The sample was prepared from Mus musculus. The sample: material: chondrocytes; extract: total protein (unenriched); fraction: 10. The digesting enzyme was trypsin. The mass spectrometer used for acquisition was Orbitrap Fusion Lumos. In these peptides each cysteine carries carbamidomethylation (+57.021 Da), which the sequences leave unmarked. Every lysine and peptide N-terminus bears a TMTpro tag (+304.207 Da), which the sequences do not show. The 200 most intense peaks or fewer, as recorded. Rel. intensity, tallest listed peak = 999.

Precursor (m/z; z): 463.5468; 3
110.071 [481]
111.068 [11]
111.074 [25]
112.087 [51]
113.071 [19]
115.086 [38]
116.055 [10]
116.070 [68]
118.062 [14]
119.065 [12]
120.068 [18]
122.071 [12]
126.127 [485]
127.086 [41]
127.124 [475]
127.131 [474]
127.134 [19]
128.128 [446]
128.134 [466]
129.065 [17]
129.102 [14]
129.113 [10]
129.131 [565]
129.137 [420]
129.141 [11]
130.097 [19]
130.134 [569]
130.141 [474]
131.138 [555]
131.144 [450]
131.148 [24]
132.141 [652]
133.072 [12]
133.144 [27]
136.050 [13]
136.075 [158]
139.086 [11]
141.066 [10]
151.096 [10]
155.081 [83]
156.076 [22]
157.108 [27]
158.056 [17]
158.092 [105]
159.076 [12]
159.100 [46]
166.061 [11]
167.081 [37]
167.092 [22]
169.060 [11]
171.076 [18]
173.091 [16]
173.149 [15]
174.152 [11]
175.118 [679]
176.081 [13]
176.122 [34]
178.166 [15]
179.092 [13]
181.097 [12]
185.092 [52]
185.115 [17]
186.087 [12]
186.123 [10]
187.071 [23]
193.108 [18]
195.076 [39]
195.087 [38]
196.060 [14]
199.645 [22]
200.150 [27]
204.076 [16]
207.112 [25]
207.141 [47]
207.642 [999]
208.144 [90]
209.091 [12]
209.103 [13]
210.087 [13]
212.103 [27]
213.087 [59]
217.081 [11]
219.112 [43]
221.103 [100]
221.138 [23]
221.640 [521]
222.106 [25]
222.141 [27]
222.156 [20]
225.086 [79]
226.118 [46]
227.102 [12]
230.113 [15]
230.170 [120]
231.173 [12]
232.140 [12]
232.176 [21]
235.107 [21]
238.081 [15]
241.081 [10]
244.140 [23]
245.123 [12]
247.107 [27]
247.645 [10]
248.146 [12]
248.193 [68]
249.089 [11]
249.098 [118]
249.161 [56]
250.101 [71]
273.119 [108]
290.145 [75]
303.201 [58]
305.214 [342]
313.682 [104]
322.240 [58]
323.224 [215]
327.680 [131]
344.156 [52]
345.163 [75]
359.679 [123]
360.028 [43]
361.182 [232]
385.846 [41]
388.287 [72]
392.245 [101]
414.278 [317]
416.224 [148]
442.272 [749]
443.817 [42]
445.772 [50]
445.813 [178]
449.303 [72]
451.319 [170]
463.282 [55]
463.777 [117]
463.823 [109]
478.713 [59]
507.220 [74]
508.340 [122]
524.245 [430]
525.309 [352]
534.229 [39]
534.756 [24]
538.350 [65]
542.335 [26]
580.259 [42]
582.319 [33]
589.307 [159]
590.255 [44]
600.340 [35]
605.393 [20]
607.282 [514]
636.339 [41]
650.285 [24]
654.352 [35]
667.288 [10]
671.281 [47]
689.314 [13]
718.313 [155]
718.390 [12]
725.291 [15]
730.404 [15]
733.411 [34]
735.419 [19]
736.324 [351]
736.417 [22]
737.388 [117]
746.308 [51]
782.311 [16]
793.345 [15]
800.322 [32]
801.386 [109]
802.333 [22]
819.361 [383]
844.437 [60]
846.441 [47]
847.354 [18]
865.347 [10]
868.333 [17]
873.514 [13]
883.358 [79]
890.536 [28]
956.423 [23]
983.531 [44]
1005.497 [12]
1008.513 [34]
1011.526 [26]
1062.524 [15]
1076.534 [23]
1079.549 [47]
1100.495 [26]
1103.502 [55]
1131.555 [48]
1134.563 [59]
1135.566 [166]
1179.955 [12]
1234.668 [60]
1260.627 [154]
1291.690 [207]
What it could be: {"HM(+15.99)EM(+15.99)YADR": "99%"}
Formula: C51[13C]7H90N14[15N]2O19S2 | Mass error: +0.0 ppm | Matched intensity: 62% | Source protein: Acetyl-CoA carboxylase 1 (Acaca, Q5SWU9) | Residues: 2103-2110 | Order taken from the database: none
Interpreted peaks: 175.118 y1+, 290.145 y2+, 361.182 y3+, 181.097 y3++, 524.245 y4+, 671.281 y5+, 800.322 y6+, 442.272 b1+, 221.640 b1++, 589.307 b2+, 359.679 b3++, 157.108 y1-H2O+, 158.092 y1-NH3+, 273.119 y2-NH3+, 344.156 y3-NH3+, 507.220 y4-NH3+, 607.282 y5-CH4SO+, 736.324 y6-CH4SO+, 782.311 y6-H2O+, 883.358 y7-CH4SO+, 525.309 b2-CH4SO+, 654.352 b3-CH4SO+, 801.386 b4-CH4SO+, 414.278 a1+, 110.071 imm H, 112.087 imm R-NH3, 129.113 imm R, 136.075 imm Y, 305.214 intact tag, 126.127 reporter ion, 127.124 reporter ion, 127.131 reporter ion, 127.134 reporter ion, 128.128 reporter ion, 128.134 reporter ion, 129.131 reporter ion, 129.137 reporter ion, 129.141 reporter ion, 130.134 reporter ion, 130.141 reporter ion, 131.138 reporter ion, 131.144 reporter ion, 131.148 reporter ion, 132.141 reporter ion, 133.144 reporter ion, 111.074 imm H M+1, 176.122 y1+ M+1, 222.141 b1++ M+1